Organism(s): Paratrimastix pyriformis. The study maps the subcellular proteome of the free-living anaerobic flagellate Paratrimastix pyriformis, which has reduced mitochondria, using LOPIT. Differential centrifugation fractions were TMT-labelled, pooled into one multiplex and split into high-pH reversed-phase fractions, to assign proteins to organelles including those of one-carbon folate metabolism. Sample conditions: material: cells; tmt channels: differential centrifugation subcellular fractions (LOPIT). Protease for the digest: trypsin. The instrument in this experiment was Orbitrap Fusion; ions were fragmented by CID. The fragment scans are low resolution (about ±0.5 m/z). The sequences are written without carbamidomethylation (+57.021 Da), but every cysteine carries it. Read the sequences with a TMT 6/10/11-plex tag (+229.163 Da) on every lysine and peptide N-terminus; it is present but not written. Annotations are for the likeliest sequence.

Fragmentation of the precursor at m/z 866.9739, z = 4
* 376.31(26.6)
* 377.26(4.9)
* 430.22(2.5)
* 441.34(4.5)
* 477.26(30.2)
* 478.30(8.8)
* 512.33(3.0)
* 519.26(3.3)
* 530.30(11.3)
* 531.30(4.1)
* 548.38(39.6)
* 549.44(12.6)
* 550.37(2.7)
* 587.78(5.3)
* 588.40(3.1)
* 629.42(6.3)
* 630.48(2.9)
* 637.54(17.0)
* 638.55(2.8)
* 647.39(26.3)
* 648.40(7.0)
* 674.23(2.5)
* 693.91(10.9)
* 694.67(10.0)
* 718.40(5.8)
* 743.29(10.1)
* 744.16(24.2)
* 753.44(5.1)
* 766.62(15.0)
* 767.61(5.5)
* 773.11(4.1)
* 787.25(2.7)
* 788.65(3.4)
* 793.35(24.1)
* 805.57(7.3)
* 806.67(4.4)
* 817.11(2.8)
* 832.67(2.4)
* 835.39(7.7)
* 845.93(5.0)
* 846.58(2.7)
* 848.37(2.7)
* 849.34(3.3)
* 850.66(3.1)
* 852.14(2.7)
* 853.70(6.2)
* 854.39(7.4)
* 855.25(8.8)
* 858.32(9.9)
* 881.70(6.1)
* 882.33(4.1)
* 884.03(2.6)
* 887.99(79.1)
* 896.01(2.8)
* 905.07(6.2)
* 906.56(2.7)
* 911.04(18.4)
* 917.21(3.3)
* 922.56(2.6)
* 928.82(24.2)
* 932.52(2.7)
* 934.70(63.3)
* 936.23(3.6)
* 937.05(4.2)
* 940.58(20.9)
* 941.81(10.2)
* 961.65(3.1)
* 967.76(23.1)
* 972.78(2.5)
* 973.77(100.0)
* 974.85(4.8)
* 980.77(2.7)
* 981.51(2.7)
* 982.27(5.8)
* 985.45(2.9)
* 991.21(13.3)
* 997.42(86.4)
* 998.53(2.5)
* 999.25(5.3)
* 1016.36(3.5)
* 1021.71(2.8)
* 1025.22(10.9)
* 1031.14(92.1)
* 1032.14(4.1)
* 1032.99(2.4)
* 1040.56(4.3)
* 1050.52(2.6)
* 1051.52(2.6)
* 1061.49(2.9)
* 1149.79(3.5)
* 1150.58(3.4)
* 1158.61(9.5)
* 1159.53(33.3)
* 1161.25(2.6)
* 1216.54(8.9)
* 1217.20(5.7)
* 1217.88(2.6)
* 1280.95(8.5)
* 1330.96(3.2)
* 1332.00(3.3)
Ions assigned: y1 376.31; y2 477.26; y3 548.38; y4 647.39; y5 718.40; y6 805.57; y7 906.56; b3 519.26; b10 2+ 637.54; b13 2+ 793.35; b18 2+ 1158.61; b19 2+ 1216.54; y3-H2O 530.30; y4-H2O 629.42; y16-H2O 2+ 1031.14; y16 3+ or b11 2+ 693.91; y1 13C 377.26; y2 13C 478.30; y3 13C 549.44; y4 13C 648.40; y6 13C 806.67
Proposed peptides:
* STTPGWSVEVLVVDDGSKDQTSAVATK (firm)
Modified residues: only the fixed ones
Formula: C143[13C]12H253N34[15N]3O51
Calculated mass: 3463.8655 Da
Error: +0.3 ppm
Explained intensity: 31%
Bond coverage: 12 of 26
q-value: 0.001
Protein match: Dolichyl-phosphate beta-glucosyltransferase (PAPYR_7761, A0ABQ8UEY8)
Position in protein: 496-522
Species: Paratrimastix pyriformis